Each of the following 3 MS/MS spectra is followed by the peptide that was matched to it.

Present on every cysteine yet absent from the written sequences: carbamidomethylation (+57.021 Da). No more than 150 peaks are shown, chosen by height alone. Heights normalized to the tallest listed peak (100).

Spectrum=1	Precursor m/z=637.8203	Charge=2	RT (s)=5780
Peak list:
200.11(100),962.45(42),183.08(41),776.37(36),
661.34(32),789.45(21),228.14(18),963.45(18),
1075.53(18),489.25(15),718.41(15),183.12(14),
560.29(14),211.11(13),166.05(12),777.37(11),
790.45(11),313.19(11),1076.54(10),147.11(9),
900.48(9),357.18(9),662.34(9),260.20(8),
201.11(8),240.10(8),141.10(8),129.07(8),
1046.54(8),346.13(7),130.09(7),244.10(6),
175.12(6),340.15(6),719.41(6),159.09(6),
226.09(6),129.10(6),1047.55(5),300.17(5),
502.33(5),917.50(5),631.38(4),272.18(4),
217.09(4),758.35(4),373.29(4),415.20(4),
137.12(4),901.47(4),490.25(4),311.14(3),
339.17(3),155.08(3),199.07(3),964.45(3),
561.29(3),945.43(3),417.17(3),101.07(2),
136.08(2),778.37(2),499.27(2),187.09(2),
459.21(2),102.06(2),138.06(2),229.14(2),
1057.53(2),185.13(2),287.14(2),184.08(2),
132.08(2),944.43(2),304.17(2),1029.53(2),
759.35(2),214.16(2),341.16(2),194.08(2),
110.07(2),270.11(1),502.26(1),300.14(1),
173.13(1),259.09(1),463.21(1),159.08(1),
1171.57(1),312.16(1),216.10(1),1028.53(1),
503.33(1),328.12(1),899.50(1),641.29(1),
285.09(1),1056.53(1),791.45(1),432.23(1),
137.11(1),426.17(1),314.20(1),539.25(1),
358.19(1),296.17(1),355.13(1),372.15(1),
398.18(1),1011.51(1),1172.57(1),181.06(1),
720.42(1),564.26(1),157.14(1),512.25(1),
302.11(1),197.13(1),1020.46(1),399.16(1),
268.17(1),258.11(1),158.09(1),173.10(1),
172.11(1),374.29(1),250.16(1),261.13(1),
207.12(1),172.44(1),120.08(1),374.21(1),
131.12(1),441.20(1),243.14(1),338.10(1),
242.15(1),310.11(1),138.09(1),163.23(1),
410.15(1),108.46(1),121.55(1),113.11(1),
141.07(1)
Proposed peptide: (+43.01)-RLWDTAGQER, probability 0.99
Monoisotopic mass: 1273.6163 Da
Peak identities: 962.45 is y8, 776.37 is y7, 661.34 is y6, 963.45 is y8 M+1, 1075.53 is y9, 489.25 is y4, 560.29 is y5, 777.37 is y7 M+1, 1076.54 is y9 M+1, 662.34 is y6 M+1, 175.12 is y1, 159.09 is Imm-W, 758.35 is y7-H2O, 415.20 is y3-NH3, 490.25 is y4 M+1, 964.45 is y8 M+2, 561.29 is y5 M+1, 945.43 is y8-NH3, 101.07 is Imm-Q, 778.37 is y7 M+2, 102.06 is Imm-E, 287.14 is y2-NH3, 944.43 is y8-H2O, 304.17 is y2, 759.35 is y7-H2O M+1, 158.09 is y1-NH3

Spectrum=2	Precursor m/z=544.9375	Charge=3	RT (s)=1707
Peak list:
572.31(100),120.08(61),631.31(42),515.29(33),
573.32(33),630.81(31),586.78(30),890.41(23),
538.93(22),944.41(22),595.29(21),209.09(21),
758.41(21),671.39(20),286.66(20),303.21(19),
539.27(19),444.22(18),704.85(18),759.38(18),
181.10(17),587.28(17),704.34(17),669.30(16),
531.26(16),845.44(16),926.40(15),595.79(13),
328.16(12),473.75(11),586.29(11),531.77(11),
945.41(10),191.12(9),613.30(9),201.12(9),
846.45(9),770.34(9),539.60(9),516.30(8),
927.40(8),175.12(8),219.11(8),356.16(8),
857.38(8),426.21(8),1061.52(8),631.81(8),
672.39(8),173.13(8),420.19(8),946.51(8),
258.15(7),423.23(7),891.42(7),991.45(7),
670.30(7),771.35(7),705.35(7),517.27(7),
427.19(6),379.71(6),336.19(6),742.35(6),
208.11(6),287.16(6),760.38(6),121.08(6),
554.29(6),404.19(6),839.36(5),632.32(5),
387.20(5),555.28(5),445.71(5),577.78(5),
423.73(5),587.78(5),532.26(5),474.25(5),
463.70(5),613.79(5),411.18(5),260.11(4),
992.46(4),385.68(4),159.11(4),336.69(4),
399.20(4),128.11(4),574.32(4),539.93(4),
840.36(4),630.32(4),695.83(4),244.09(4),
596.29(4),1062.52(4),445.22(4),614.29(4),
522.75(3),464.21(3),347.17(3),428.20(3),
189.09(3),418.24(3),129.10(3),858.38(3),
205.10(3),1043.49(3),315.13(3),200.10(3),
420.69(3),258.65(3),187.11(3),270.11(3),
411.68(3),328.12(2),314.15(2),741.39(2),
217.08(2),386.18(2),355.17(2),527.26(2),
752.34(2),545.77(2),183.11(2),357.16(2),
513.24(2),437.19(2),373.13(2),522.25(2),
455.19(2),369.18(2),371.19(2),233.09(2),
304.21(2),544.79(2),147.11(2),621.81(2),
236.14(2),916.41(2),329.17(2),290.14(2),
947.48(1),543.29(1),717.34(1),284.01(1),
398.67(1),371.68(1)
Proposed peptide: QPFAQDTSSVGPDRK, probability 0.99
Monoisotopic mass: 1631.7903 Da
Peak identities: 572.31 is y5, 120.08 is Imm-F, 631.31 is y12++ M+1, 515.29 is y4, 573.32 is y5 M+1, 630.81 is y12++, 586.78 is y11-NH3++, 538.93 is precursor-H2O+++, 944.41 is b9-H2O, 595.29 is y11++, 209.09 is b2-NH3, 758.41 is y7, 671.39 is y6, 286.66 is y5++, 303.21 is y2, 539.27 is precursor-H2O+++ M+1, 444.22 is b4, 704.85 is y13++ M+1, 587.28 is y11-NH3++ M+1, 704.34 is y13++, 669.30 is b6-H2O, 531.26 is y10++, 845.44 is y8, 595.79 is y11++ M+1, 473.75 is y9++, 586.29 is y11-H2O++, 531.77 is y10++ M+1, 945.41 is b9-H2O M+1, 191.12 is internal FA-CO, 846.45 is y8 M+1, 770.34 is b7-H2O, 539.60 is precursor-H2O+++ M+2, 516.30 is y4 M+1, 219.11 is internal FA, 356.16 is b3-NH3, 857.38 is b8-H2O, 426.21 is b4-H2O, 1061.52 is y10, 631.81 is y12++ M+2, 672.39 is y6 M+1, 258.15 is y4++, 423.23 is y8++, 670.30 is b6-H2O M+1, 771.35 is b7-H2O M+1, 705.35 is y13++ M+2, 427.19 is b4-NH3, 379.71 is y7++, 336.19 is y6++, 208.11 is b2-H2O, 287.16 is y5++ M+1, 121.08 is Imm-F M+1, 632.32 is y12++ M+3, 423.73 is y8++ M+1, 587.78 is y11-NH3++ M+2, 532.26 is y10++ M+2, 474.25 is y9++ M+1, 159.11 is internal SV-CO, 336.69 is y6++ M+1, 574.32 is y5 M+2, 539.93 is precursor-H2O+++ M+3, 695.83 is y13-NH3++, 244.09 is internal QD, 596.29 is y11++ M+2, 1062.52 is y10 M+1, 445.22 is b4 M+1, 522.75 is y10-NH3++, 347.17 is internal FAQ, 428.20 is b4-NH3 M+1, 189.09 is internal TS, 418.24 is y3, 129.10 is y1-H2O, 858.38 is b8-H2O M+1, 1043.49 is b10-H2O, 315.13 is internal AQD, 200.10 is internal AQ, 258.65 is y4++ M+1, 187.11 is internal SV, 270.11 is internal GPD, 741.39 is y7-NH3, 217.08 is internal DT, 355.17 is b3-H2O, 357.16 is b3-NH3 M+1, 304.21 is y2 M+1, 147.11 is y1, 621.81 is y12-H2O++

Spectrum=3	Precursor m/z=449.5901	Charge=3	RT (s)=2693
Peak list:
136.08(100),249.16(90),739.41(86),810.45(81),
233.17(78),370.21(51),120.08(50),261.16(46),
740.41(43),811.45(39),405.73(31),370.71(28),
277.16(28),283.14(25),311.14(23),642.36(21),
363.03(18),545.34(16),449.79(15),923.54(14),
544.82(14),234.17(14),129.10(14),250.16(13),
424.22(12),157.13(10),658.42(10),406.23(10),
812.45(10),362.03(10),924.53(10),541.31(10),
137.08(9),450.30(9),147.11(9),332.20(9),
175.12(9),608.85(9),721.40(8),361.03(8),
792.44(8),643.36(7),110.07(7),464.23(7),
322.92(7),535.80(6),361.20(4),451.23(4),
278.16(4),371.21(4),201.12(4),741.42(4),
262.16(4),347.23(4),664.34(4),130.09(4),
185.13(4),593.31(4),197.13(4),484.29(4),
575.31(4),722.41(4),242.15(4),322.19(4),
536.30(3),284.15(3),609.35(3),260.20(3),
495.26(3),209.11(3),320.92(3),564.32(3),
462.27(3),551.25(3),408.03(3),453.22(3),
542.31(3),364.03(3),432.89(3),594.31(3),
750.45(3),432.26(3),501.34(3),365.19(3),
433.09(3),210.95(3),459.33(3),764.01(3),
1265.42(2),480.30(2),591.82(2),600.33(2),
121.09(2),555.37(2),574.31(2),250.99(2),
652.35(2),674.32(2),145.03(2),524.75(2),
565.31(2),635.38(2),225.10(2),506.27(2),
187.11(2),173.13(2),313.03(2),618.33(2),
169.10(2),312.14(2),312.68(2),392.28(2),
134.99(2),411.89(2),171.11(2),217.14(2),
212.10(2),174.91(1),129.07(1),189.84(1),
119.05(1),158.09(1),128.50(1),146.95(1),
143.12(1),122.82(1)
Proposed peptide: LYFIAPTGHSLK, probability 0.99
Monoisotopic mass: 1345.7394 Da
Peak identities: 136.08 is Imm-Y, 249.16 is a2, 739.41 is y7, 810.45 is y8, 233.17 is internal FI-CO, 370.21 is y7++, 120.08 is Imm-F, 261.16 is internal FI, 740.41 is y7 M+1, 811.45 is y8 M+1, 405.73 is y8++, 370.71 is y7++ M+1, 277.16 is b2, 283.14 is internal YF-CO, 311.14 is internal YF, 642.36 is y6, 923.54 is y9, 234.17 is internal FI-CO M+1, 129.10 is y1-H2O, 250.16 is a2 M+1, 424.22 is b3, 157.13 is internal IA-CO, 406.23 is y8++ M+1, 812.45 is y8 M+2, 541.31 is y5, 137.08 is Imm-Y M+1, 147.11 is y1, 332.20 is internal FIA, 721.40 is y7-H2O, 792.44 is y8-H2O, 643.36 is y6 M+1, 110.07 is Imm-H, 361.20 is y7-H2O++, 278.16 is b2 M+1, 371.21 is y7++ M+2, 201.12 is internal SL, 741.42 is y7 M+2, 262.16 is internal FI M+1, 347.23 is y3, 130.09 is y1-NH3, 185.13 is internal IA, 484.29 is y4, 722.41 is y7-H2O M+1, 284.15 is internal YF-CO M+1, 260.20 is y2, 495.26 is internal YFIA, 462.27 is y9++, 542.31 is y5 M+1, 591.82 is b11-H2O++, 121.09 is Imm-F M+1, 225.10 is internal HS, 173.13 is internal SL-CO, 169.10 is internal AP, 312.14 is internal YF M+1, 312.68 is y6-H2O++, 411.89 is y11+++

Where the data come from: Sample: Homo sapiens. Ions fragmented via HCD.